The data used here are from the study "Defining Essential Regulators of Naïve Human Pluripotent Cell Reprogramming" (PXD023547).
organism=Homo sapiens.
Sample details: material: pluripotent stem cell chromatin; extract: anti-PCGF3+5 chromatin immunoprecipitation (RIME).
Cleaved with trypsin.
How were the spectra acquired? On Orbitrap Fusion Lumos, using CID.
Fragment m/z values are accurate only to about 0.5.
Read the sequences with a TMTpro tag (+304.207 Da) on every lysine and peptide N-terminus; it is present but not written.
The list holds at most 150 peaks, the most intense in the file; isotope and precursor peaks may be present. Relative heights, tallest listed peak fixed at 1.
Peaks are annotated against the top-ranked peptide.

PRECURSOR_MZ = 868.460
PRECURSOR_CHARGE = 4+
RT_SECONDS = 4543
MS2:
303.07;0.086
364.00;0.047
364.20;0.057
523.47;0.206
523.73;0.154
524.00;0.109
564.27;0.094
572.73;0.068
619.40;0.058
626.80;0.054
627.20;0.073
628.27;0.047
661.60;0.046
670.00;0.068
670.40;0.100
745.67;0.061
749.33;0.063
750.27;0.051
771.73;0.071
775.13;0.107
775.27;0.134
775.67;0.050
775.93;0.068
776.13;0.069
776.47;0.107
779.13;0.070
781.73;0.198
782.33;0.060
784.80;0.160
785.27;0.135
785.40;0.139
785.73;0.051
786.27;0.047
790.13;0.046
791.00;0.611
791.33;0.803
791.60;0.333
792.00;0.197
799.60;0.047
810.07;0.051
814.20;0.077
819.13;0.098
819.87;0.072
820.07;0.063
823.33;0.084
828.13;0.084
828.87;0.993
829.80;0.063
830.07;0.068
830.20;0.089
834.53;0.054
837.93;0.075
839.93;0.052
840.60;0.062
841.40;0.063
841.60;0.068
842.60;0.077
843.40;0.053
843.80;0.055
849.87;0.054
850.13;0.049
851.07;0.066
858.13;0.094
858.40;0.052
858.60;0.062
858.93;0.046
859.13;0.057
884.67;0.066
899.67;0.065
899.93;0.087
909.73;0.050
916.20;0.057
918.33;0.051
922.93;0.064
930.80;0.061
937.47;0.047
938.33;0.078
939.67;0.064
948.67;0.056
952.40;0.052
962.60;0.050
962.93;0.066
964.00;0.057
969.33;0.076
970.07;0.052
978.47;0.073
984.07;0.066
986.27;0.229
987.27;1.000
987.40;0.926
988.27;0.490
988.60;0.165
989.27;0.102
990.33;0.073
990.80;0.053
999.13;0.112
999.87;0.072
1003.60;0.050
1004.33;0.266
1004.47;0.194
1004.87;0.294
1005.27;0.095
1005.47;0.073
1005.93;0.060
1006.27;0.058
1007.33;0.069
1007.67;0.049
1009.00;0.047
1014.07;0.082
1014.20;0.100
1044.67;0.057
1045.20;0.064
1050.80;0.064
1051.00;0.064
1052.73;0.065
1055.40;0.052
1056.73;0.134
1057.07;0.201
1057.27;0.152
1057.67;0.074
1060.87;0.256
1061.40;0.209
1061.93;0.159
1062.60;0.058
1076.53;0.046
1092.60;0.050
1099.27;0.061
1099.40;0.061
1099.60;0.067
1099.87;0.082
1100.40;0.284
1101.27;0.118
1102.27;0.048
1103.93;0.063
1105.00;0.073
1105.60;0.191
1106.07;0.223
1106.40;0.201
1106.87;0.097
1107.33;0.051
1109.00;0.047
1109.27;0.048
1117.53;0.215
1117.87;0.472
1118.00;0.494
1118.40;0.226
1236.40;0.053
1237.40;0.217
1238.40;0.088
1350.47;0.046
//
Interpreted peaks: 303.07: y2 | 564.27: b4^2+ | 775.27: y6 | 784.80: b8^2+ | 791.33: b14^3+ | 828.87: b15^3+ | 987.27: y8 | 1004.87: b11^2+ | 1014.07: b20^3+ | 1057.07: b21^3+ | 1060.87: b12^2+ | 1100.40: y9 | 1101.27: y9 M+1 | 1118.00: b13^2+ | 1237.40: y10 | 1238.40: y10 M+1 | 1350.47: y11
Assignment: FNKEQQNAFYEILHLPN[Deamidated]LTEEQR
Confidence: more likely than not
Next best: FNKEQQNAFYEILHLPNLTEEQ[Deamidated]R - less likely
From protein: Immunoglobulin G-binding protein A (spa, P38507)
Residues: 274-296
Taxon: Staphylococcus aureus
Precursor neutral mass: 3469.811 Da